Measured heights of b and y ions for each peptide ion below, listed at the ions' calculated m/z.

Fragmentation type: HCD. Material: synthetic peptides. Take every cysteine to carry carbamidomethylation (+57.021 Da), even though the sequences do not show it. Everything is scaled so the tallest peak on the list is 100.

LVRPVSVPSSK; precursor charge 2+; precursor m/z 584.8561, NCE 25
147.113:20 "y1"
213.160:3 "b2"
234.145:26 "y2"
321.177:3 "y3"
326.711:1 "b6^2"
369.261:18 "b3"
376.245:3 "b7^2"
418.230:85 "y4"
424.771:3 "b8^2"
468.287:1 "b9^2"
478.780:3 "y9^2"
511.803:1 "b10^2"
517.298:3 "y5"
528.314:1 "y10^2"
565.382:4 "b5"
604.330:3 "y6"
652.414:8 "b6"
751.482:100 "b7"
800.451:17 "y8"
935.567:20 "b9"
956.552:2 "y9"
1022.599:17 "b10"

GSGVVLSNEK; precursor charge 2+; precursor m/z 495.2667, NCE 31
145.061:7 "b2"
147.113:4 "y1"
202.082:10 "b3"
276.155:5 "y2"
295.661:1 "y5^2"
301.151:18 "b4"
345.195:3 "y6^2"
390.198:10 "y3"
394.729:1 "y7^2"
400.219:4 "b5"
477.230:43 "y4"
513.303:1 "b6"
590.314:62 "y5"
689.383:100 "y6"
788.451:6 "y7"
845.473:14 "y8"

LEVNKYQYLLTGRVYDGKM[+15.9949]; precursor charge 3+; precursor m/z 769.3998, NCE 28
166.053:100 "y1"
243.134:48 "b2"
351.170:26 "y3"
519.766:7 "b8^2"
521.753:9 "y9^2"
576.308:7 "b9^2"
716.369:16 "y12^2"
747.404:21 "b6"
861.930:36 "y14^2"
875.462:10 "b7"
925.977:12 "y15^2"
978.515:40 "b16^2"
982.999:25 "y16^2"
1032.533:32 "y17^2"
1038.526:13 "b8"
1071.073:40 "b18^2"

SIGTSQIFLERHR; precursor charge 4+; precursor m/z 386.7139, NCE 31
175.119:41 "y1"
201.123:22 "b2"
234.643:7 "y3^2"
258.145:8 "b3"
286.496:1 "y6^3"
299.164:4 "y4^2"
312.178:7 "y2"
355.706:23 "y5^2"
359.193:5 "b4"
429.241:100 "y6^2"
468.279:1 "y3"
485.783:53 "y7^2"
549.812:10 "y8^2"
574.283:1 "b6"
593.328:27 "y9^2"
597.322:2 "y4"
672.363:2 "y11^2"
710.406:2 "y5"

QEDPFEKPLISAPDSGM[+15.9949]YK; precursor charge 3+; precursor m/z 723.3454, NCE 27
147.113:12 "y1"
258.108:19 "b2"
310.176:6 "y2"
373.135:14 "b3"
407.176:80 "y7^2"
442.695:16 "y8^2"
542.769:5 "b9^2"
599.295:7 "y11^2"
599.311:7 "b10^2"
601.265:19 "y5"
642.827:5 "b11^2"
647.821:5 "y12^2"
678.346:6 "b12^2"
711.869:13 "y13^2"
746.299:9 "b6"
776.390:5 "y14^2"
813.345:100 "y7"
849.924:6 "y15^2"
884.382:19 "y8"
898.450:40 "y16^2"
955.964:21 "y17^2"
971.414:55 "y9"
1020.485:7 "y18^2"
1084.498:7 "y10"
1197.582:7 "y11"
1294.635:12 "y12"

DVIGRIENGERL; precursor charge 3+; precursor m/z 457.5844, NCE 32
132.102:22 "y1"
215.103:8 "b2"
288.203:2 "y2"
328.187:1 "b3"
417.246:1 "y3"
474.267:2 "y4"
493.773:1 "y8^2"
522.283:66 "y9^2"
541.309:1 "b5"
578.825:100 "y10^2"
588.310:3 "y5"
628.359:1 "y11^2"
717.353:2 "y6"
830.437:2 "y7"

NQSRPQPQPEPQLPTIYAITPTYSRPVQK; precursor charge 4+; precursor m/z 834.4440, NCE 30
147.113:7 "y1"
356.180:10 "b6^2"
404.707:9 "b7^2"
468.736:16 "b8^2"
486.242:28 "b4"
538.298:16 "y9^2"
581.784:9 "b10^2"
583.295:9 "b5"
612.340:5 "y16^3"
694.339:9 "b12^2"
711.353:100 "b6"
725.072:9 "y19^3"
750.881:14 "b13^2"
762.414:9 "y13^2"
799.408:6 "b14^2"
918.007:26 "y16^2"
936.465:43 "b8"
974.549:11 "y17^2"
1075.589:33 "y9"
1087.104:44 "y19^2"
1162.560:19 "b10"
1176.637:22 "y10"
1200.152:26 "y21^2"
1523.822:9 "y13"
1835.006:9 "y16"

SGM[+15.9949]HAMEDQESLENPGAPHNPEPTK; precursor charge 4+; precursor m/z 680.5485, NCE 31
145.061:4 "b2"
147.113:13 "y1"
248.160:3 "y2"
316.120:3 "b6^2"
345.213:30 "y3"
380.641:4 "b7^2"
382.196:5 "y11^3"
411.709:3 "y7^2"
420.211:2 "y12^3"
429.155:11 "b4"
438.155:18 "b8^2"
460.235:17 "y8^2"
495.754:5 "y9^2"
500.192:14 "b5"
502.184:17 "b9^2"
524.265:10 "y10^2"
566.705:13 "b10^2"
571.309:22 "y5"
572.791:100 "y11^2"
610.221:8 "b11^2"
629.812:35 "y12^2"
631.233:19 "b6"
685.352:24 "y6"
694.334:25 "y13^2"
750.876:19 "y14^2"
760.275:22 "b7"
794.392:24 "y15^2"
822.410:4 "y7"
858.913:8 "y16^2"
875.302:24 "b8"
919.463:52 "y8"
1003.361:13 "b9"
1047.522:10 "y10"
1132.403:4 "b10"
1144.575:22 "y11"
1219.435:4 "b11"
1258.617:4 "y12"